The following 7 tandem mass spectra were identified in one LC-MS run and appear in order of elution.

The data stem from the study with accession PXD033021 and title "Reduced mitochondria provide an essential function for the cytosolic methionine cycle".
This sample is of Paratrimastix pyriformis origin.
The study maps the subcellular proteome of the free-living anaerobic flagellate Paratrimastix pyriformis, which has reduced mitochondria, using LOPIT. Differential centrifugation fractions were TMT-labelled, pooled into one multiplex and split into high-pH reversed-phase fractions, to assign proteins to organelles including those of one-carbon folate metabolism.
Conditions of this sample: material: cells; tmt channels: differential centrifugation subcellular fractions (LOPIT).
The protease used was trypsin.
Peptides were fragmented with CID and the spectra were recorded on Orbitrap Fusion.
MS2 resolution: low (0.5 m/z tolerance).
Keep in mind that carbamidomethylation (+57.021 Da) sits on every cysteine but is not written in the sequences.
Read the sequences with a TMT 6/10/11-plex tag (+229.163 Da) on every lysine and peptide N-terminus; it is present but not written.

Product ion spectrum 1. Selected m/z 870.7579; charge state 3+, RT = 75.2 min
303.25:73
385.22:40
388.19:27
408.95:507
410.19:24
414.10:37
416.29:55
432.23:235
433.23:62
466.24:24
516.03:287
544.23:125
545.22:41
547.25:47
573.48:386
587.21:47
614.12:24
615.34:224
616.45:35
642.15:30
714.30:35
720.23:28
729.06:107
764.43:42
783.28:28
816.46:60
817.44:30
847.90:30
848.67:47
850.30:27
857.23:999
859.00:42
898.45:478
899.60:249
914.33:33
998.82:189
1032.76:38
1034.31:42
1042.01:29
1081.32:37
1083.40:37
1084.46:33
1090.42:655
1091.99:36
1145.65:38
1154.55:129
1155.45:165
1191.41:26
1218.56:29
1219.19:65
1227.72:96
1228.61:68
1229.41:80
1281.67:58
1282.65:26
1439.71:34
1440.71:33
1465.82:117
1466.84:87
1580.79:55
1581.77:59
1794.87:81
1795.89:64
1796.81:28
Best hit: GEQAPADGQAPVDDVDLRDEGAR, 0.99
Share of listed intensity explained: 82% | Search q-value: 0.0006 | Order taken from the database: G1-E2, P5-A6, G8-Q9, P11-D13, L17-R18, G21-A22
Fragment annotation: y3 = 303.25; a2 = 388.19; y7^2 = 408.95; b2 = 416.29; y4 = 432.23; y4 M+1 = 433.23; y8^2 = 466.24; y9^2 = 516.03; b3 = 544.23; b3 M+1 = 545.22; y5 = 547.25; y10^2 = 573.48; b4 = 615.34; b4 M+1 = 616.45; y13^2 = 729.06; y14^2 = 764.43; b6 = 783.28; y7 = 816.46; y7 M+1 = 817.44; y16-H2O^2 = 847.90; y16^2 = 857.23; b7 = 898.45; b7 M+1 = 899.60; y19^2 = 998.82; b18^2 = 1032.76; b9 = 1083.40; b19^2 = 1090.42; b10 or b20^2 = 1154.55; b22^2 = 1218.56; y13-NH3 = 1439.71; y13-NH3 M+1 = 1440.71; b13 = 1465.82; b13 M+1 = 1466.84; b14 = 1580.79; b14 M+1 = 1581.77; b16 = 1794.87; b16 M+1 = 1795.89

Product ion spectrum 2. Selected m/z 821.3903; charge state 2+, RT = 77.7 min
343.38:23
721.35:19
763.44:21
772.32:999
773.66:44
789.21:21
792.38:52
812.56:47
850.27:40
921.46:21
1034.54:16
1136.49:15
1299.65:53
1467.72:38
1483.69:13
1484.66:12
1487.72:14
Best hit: IYGNDELSCADR, 0.99
Share of listed intensity explained: 22% | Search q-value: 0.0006 | Order taken from the database: G3-D5, S8-D11
Fragment annotation: b1 = 343.38; y6 = 721.35; b5 = 792.38; precursor-H2O^2 = 812.56; y7 = 850.27; b6 = 921.46; b7 = 1034.54; y10 = 1136.49; y11 = 1299.65; b11 = 1467.72

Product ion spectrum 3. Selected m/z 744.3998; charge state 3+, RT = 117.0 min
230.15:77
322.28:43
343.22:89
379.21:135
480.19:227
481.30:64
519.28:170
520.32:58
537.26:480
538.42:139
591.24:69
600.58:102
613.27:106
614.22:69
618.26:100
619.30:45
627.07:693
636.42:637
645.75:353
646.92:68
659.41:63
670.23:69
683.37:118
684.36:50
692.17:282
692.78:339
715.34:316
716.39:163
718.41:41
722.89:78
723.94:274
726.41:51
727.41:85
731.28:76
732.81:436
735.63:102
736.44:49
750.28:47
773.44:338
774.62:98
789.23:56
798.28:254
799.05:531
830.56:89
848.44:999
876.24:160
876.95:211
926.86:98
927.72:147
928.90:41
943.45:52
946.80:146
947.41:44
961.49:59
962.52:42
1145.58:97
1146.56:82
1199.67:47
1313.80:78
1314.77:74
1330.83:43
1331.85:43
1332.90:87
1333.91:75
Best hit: SPAQGPCGGGTALVLVGTGFR, 0.99
Share of listed intensity explained: 58% | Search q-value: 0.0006 | Order taken from the database: S1-Q4, P6-T11, V14-L15, F20-R21
Fragment annotation: y2 = 322.28; y3 = 379.21; y4 = 480.19; y5-H2O = 519.28; y5 = 537.26; y5 M+1 = 538.42; b11-H2O^2 = 591.24; b11^2 = 600.58; b4 = 613.27; y6-H2O = 618.26; b12-H2O^2 = 627.07; y6 = 636.42; b5 = 670.23; b13-H2O^2 = 683.37; b13^2 = 692.78; y15-H2O^2 = 723.94; y15^2 or b14-H2O^2 = 732.81; b6-NH3 = 750.28; b15^2 = 798.28; y8-H2O = 830.56; y8 = 848.44; b17^2 = 876.95; b18^2 = 926.86; y9 = 961.49; y9 M+1 = 962.52; b11 = 1199.67

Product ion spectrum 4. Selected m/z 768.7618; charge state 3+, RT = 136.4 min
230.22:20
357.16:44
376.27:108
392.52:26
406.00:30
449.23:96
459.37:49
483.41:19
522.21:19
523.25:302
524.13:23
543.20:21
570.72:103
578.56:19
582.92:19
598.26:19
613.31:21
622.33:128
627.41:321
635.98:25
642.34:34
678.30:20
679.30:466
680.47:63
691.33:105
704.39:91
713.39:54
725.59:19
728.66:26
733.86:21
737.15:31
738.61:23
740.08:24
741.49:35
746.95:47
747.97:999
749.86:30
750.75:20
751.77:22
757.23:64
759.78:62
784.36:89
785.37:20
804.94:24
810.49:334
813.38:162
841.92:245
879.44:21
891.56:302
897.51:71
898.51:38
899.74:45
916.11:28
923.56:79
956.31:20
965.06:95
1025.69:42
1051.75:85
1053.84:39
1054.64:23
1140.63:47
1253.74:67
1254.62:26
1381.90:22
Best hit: SPEVAALQDIQIMGVM(+15.99)K, 0.99
Share of listed intensity explained: 83% | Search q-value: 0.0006 | Order taken from the database: S1-E3
Fragment annotation: y1 = 376.27; b7^2 = 449.23; y2 = 523.25; y2 M+1 = 524.13; b3 = 543.20; b9^2 = 570.72; y3 = 622.33; b10^2 = 627.41; b4 = 642.34; y4 = 679.30; y4 M+1 = 680.47; b11^2 = 691.33; y10^2 = 704.39; b5 = 713.39; b12^2 = 747.97; b6 = 784.36; b6 M+1 = 785.37; y5 = 810.49; b13^2 = 813.38; b14^2 = 841.92; b7-H2O = 879.44; b15^2 = 891.56; b7 = 897.51; b7 M+1 = 898.51; y6 = 923.56; b16^2 = 965.06; b8 = 1025.69; y7 = 1051.75; b9 = 1140.63; b10 = 1253.74; b10 M+1 = 1254.62

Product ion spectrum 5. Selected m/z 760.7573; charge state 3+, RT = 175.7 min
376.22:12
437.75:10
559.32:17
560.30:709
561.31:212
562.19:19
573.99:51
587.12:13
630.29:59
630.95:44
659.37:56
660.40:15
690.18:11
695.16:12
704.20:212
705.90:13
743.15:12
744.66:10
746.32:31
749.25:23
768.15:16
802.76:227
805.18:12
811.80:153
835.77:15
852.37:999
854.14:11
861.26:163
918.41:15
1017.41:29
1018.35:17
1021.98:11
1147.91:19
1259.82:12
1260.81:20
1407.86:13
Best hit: TDPFDLVELFQSVPSK, 0.99
Share of listed intensity explained: 90% | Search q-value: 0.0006 | Order taken from the database: T1-V7, P14-K16
Fragment annotation: y3 = 560.30; y3 M+1 = 561.31; b8^2 = 573.99; b9^2 = 630.29; y4 = 659.37; y4 M+1 = 660.40; b10^2 = 704.20; y5 = 746.32; b12-H2O^2 or b12-NH3^2 = 802.76; b12^2 = 811.80; b13-H2O^2 = 852.37; b13^2 or y13-NH3^2 = 861.26; b7 = 1017.41; b7 M+1 = 1018.35

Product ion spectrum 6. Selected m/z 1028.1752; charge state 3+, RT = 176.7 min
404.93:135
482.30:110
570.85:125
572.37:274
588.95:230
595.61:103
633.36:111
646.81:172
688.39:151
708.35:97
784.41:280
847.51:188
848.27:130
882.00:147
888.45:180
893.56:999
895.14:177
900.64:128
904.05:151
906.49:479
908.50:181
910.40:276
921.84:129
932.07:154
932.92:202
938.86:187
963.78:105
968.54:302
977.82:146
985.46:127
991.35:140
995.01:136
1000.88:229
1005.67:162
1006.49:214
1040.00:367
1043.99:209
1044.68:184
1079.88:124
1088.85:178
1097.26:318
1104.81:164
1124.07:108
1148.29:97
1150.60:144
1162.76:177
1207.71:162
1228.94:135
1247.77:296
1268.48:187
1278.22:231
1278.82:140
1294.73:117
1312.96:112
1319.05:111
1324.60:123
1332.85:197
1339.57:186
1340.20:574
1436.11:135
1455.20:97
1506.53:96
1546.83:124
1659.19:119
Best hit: GADVPDPYYGGPQGFDLVVSMVEEGVR, 0.90
Share of listed intensity explained: 26% | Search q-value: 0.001 | Order taken from the database: G1-V4, P5-D6, P7-Y8, G11-Q13, G14-F15, D16-L17, S20-M21, V22-R27
Fragment annotation: b4 = 572.37; y6 = 688.39; b6 = 784.41; y8-H2O = 888.45; y8 = 906.49; y17^2 = 910.40; y18^2 = 938.86; y9 = 1005.67; b18^2 = 1040.00; b8 = 1044.68; y10 = 1104.81; b9 or y22^2 = 1207.71; y12 = 1332.85; b13 = 1546.83

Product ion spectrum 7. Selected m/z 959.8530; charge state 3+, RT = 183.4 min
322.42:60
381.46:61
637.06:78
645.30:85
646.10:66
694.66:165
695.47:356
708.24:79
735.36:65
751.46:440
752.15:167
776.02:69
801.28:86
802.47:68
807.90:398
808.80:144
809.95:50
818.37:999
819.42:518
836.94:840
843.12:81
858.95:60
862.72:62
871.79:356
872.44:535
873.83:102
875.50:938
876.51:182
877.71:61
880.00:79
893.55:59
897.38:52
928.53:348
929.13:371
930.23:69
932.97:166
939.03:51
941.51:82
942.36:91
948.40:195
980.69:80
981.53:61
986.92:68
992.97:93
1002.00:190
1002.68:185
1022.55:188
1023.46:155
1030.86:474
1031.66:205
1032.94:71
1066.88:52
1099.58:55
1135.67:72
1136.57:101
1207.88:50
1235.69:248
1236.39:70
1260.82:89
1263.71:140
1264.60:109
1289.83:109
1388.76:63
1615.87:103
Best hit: TFQEGTSPLVVLLGALM(+15.99)GPPNTSFR, 0.99
Share of listed intensity explained: 60% | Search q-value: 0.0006 | Order taken from the database: T1-Q3, G5-T6, P8-V10, P19-S23, F24-R25
Fragment annotation: y2 = 322.42; b4 = 735.36; b12^2 = 751.46; b13^2 = 807.90; y7 = 818.37; y7 M+1 = 819.42; b14^2 = 836.94; b15^2 = 872.44; y8 = 875.50; b6 = 893.55; b16^2 = 928.53; b7 = 980.69; b7 M+1 = 981.53; y19^2 or b17-H2O^2 = 992.97; b17^2 = 1002.00; y9 = 1022.55; y9 M+1 = 1023.46; b18^2 = 1030.86; y10 = 1135.67; y22^2 = 1136.57; y12 = 1263.71; y12 M+1 = 1264.60; b10 = 1289.83; b11 = 1388.76